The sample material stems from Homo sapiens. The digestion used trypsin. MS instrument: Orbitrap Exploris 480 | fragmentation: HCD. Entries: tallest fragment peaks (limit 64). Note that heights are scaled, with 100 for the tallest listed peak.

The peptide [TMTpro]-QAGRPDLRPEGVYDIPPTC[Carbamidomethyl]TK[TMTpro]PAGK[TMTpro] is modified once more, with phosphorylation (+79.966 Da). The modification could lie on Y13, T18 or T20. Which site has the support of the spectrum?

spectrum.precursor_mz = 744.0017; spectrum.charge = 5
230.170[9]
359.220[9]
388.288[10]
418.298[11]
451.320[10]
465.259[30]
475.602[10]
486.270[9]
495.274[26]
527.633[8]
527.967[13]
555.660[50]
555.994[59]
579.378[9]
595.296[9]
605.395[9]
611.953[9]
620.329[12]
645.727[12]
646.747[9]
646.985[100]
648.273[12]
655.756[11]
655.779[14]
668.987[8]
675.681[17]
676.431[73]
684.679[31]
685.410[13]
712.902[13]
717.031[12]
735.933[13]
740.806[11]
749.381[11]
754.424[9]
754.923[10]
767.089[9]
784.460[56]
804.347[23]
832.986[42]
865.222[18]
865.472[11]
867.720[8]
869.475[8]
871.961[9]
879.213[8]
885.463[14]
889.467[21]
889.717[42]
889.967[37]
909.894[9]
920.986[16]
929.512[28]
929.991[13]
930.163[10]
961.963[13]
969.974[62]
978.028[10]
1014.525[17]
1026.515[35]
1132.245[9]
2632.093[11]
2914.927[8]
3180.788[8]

It is on Y13, making the peptide [TMTpro]-QAGRPDLRPEGVY[Phospho]DIPPTC[Carbamidomethyl]TK[TMTpro]PAGK[TMTpro]. Y13 accounts for b14^3+ at 646.985, y9^2+ at 784.460 and b14^2+ at 969.974, which T18 cannot do. Putting the modification on Y13 matches b14^3+ at 646.985, y9^2+ at 784.460 and b14^2+ at 969.974; putting it on T20 does not.

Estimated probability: 99%
Fragment annotation: 646.985 -> b14^3+, 676.431 -> y4, 969.974 -> b14^2+, 555.994 -> y10^3+ isotope, 784.460 -> y9^2+, 555.660 -> y10^3+, 832.986 -> y10^2+, 1026.515 -> b15^2+, 684.679 -> b15^3+, 465.259 -> b6^2+, 929.512 -> b6, 735.933 -> y8^2+, 712.902 -> b10^2+, 685.410 -> y7^2+, 527.967 -> b12^3+ isotope, 717.031 -> b16^3+, 749.381 -> b17^3+, 451.320 -> y1, 475.602 -> b10^3+, 605.395 -> y6^2+, 359.220 -> b4^2+, 579.378 -> y3, 527.633 -> b12^3+